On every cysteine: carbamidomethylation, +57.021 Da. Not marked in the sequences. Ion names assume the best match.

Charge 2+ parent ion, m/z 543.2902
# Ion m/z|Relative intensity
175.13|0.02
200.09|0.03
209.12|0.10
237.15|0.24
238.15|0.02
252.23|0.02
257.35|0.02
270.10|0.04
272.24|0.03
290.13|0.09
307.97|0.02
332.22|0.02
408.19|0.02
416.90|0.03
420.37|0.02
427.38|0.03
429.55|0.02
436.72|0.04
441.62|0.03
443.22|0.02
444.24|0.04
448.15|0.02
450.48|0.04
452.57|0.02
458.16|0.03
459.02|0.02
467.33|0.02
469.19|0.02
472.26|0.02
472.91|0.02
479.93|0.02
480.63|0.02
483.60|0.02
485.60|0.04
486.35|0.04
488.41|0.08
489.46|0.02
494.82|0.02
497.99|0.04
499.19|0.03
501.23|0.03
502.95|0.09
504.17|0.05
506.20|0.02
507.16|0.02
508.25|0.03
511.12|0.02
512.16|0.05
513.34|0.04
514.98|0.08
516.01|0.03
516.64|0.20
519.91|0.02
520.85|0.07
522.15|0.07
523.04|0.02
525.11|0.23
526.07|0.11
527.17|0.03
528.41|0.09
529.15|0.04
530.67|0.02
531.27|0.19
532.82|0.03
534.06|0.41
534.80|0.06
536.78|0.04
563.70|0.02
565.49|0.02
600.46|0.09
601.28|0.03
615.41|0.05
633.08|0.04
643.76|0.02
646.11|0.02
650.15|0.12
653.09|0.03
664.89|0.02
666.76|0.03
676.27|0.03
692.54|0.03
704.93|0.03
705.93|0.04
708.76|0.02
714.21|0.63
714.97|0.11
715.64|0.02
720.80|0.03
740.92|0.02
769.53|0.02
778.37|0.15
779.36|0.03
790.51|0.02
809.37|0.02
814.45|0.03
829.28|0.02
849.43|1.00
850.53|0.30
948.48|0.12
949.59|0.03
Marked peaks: 175.13 -> y1+ +R, 272.24 -> y2+ +P, 486.35 -> y4+ +TL, 615.41 -> y5+ +E, 778.37 -> y6+ +Y, 849.43 -> y7+ +A, 948.48 -> y8+ +V, 237.15 -> b2+ +HV, 814.45 -> b7+, 290.13 -> b3-H2O+, 209.12 -> a2+, 443.22 -> a4+, 534.06 -> prec-H2O++, 779.36 -> y6+ M+1, 850.53 -> y7+ M+1, 949.59 -> y8+ M+1
Leading candidate: HVAYETLPR (99%)
Chemical formula: C49H76N14O14
Monoisotopic mass: 1084.5665 Da
Mass error: -0.6 ppm
Bonds covered: 7 of 8
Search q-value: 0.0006
Residues whose order the peaks leave open: T6-L7

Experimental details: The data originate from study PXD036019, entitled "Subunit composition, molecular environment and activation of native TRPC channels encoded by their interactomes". Species in the dataset: Mus musculus and Rattus norvegicus. Recorded for this sample: material: brain plasma membrane-enriched fraction; genotype: wild type; extract: solubilised in ComplexioLyte CL-91. Digest: trypsin. Note that fragmentation was by CID. Fragment m/z values are accurate only to about 0.5.